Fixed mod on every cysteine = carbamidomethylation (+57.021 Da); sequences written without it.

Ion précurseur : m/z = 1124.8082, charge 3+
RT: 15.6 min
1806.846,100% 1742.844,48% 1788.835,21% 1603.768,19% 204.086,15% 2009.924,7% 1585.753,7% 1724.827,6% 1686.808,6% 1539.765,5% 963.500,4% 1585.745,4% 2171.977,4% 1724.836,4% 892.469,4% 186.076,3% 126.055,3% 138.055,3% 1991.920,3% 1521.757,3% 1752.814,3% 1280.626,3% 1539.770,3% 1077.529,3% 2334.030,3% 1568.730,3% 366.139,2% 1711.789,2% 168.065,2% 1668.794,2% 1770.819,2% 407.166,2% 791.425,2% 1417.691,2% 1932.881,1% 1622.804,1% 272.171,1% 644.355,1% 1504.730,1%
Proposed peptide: EM[Oxidation]LHNATFCLVPR carrying about 1769 Da of N-glycan of unsettled composition, probability 0.90
Precursor neutral mass: 3371.403 Da
Fragment ions:
1806.846,100%[Y1] 1742.844,48%[?] 1788.835,21%[?] 1603.768,19%[Y0] 204.086,15%[oxonium HexNAc] 2009.924,7%[Y2] 1585.753,7%[?] 1724.827,6%[?] 1686.808,6%[?] 1539.765,5%[?] 963.500,4%[y8] 1585.745,4%[?] 2171.977,4%[Y3] 1724.836,4%[?] 892.469,4%[y7] 186.076,3%[oxonium HexNAc-H2O] 126.055,3%[?] 138.055,3%[oxonium HexNAc fragment] 1991.920,3%[?] 1521.757,3%[?] 1752.814,3%[?] 1280.626,3%[?] 1539.770,3%[?] 1077.529,3%[?] 2334.030,3%[Y4] 1568.730,3%[?] 366.139,2%[oxonium HexHexNAc] 1711.789,2%[?] 168.065,2%[oxonium HexNAc-2H2O] 1668.794,2%[?] 1770.819,2%[?] 407.166,2%[?] 791.425,2%[y6] 1417.691,2%[?] 1932.881,1%[?] 1622.804,1%[?] 272.171,1%[y2] 644.355,1%[y5] 1504.730,1%[?]

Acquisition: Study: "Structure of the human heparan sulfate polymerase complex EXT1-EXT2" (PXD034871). Sample from Homo sapiens. Sample details: strain: FreeStyle 293-F; material: purified recombinant protein complex (EXT1-EXT2); genotype: co-expression of N-terminally truncated EXT1 and EXT2 (His-tagged, secreted); extract: in-gel trypsin digest. enzyme=trypsin. These spectra were measured on Q Exactive.